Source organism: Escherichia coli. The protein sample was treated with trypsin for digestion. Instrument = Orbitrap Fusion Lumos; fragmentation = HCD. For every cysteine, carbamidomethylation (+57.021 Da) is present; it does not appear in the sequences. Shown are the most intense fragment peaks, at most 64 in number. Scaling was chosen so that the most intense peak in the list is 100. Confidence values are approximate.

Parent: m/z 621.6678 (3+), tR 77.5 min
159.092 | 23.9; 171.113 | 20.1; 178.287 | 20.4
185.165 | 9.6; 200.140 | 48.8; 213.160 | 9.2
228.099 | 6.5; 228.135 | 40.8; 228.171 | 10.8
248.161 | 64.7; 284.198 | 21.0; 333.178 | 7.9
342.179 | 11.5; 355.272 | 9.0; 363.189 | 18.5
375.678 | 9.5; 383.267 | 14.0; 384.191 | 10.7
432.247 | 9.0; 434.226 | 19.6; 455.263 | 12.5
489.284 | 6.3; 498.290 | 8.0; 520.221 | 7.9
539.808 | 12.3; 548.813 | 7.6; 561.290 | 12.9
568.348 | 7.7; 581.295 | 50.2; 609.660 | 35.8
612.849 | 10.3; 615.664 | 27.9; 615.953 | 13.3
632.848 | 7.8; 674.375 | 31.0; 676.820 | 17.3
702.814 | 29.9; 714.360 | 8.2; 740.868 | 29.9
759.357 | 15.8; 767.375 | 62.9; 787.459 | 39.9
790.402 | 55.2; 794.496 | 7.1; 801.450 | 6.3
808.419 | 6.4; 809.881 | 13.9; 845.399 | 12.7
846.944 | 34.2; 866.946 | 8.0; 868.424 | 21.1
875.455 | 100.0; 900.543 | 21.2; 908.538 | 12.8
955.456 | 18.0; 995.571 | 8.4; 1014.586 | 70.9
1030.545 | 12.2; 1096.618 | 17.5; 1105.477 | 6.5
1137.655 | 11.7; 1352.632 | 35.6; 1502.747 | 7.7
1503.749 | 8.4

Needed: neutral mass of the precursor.
1861.982 Da, found by subtracting 1.00728 from the m/z and multiplying the difference by 3.

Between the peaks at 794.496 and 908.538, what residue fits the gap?
The gap equals 114.042 and corresponds to asparagine (N), which has a residue mass of 114.043.

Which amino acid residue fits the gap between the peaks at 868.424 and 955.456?
The two peaks differ by 87.032; this matches serine (S), residue mass 87.032.

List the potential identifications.
  LGIVKPWNSTWFAN[+0.9840]TK (high, 99%)

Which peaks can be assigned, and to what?
y2 +TK (248.161), y3 +N[+0.9840] (363.189), y4 +A (434.226), y5 +F (581.295), y6 +W (767.375), y6++ (384.191), y7 +T (868.424), y8 +S (955.456), y11 +PWN (1352.632), y11++ (676.820), y12++ +K (740.868), y13++ +V (790.402), y14++ +I (846.944), y15++ +G (875.455), b2 +LG (171.113), b3 +I (284.198), b4 +V (383.267), b7 +KPW (794.496), b8 +N (908.538), b9 +S (995.571), b9++ (498.290), b10 +T (1096.618), b10++ (548.813), b14++ (808.419), y6-NH3++ (375.678), y15-NH3++ (866.946), b9-H2O++ (489.284), b10-H2O++ (539.808), b11-H2O++ (632.848), a4 (355.272), precursor-H2O+++ (615.664), internal IV-CO (185.165), internal IV (213.160), internal VK (228.171), internal WFAN[+0.9840] (520.221), imm W (159.092)

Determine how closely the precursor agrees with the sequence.
Theory gives m/z 621.6648; the error is then +4.8 ppm.